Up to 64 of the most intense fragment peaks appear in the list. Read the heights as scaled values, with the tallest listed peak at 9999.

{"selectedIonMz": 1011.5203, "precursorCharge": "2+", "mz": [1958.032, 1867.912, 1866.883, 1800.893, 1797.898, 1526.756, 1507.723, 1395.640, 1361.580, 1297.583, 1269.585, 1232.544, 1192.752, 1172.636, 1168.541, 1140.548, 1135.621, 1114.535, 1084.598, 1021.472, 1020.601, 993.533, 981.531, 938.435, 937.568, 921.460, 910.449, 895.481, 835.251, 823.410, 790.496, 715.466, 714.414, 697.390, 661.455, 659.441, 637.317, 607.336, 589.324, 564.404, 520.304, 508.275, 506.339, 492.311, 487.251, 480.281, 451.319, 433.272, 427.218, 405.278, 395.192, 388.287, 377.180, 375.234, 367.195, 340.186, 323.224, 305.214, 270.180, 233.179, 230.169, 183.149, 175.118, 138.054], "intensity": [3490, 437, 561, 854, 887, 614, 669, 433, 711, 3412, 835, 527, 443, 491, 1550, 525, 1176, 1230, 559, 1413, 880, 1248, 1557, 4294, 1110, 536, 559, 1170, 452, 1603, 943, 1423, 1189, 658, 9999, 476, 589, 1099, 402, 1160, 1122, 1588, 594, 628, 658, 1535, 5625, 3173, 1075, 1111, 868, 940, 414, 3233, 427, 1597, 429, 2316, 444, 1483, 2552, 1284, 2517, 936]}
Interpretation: (tmtpro)-QSSTDDM(ox)FEPLK(tmtpro)
Confidence: confident
Modifications: a TMTpro tag on the N-terminus, oxidation on M7 and a TMTpro tag on K12 | Theoretical neutral mass: 2021.0273 Da | Matched intensity: 52% | Protein match: Dynein, axonemal, heavy chain 9 (Dnah9, B1AR51) | Position in protein: 1157-1168 | Protein's organism: Mus musculus | Precursor neutral mass: 2021.026 Da | Stretches of unproven order: T4-D5
Ion assignments: 661.455 y3, 451.319 y1, 938.435 b6, 1297.583 b9-CH4SO, 433.272 b1, 305.214 whole tag, 823.410 b5, 340.186 int. EPL, 1168.541 b8-CH4SO, 1021.472 b7-CH4SO, 564.404 y2, 520.304 b2, 405.278 a1, 937.568 y5, 607.336 b3, 790.496 y4, 1020.601 y6-CH4SO, 1361.580 b9, 1507.723 b11-CH4SO, 487.251 int. FEPL, 492.311 a2, 1084.598 y6, 1232.544 b8, 589.324 b3-H2O

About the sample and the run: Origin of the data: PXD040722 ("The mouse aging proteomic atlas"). Material from Mus musculus was analysed. Conditions of this sample: strain: C57BL/6J; genotype: wild type; mixed in run: ages 6, 15, 24 and 30 months. Digestion was done with trypsin. The spectra were recorded on Orbitrap Fusion Lumos.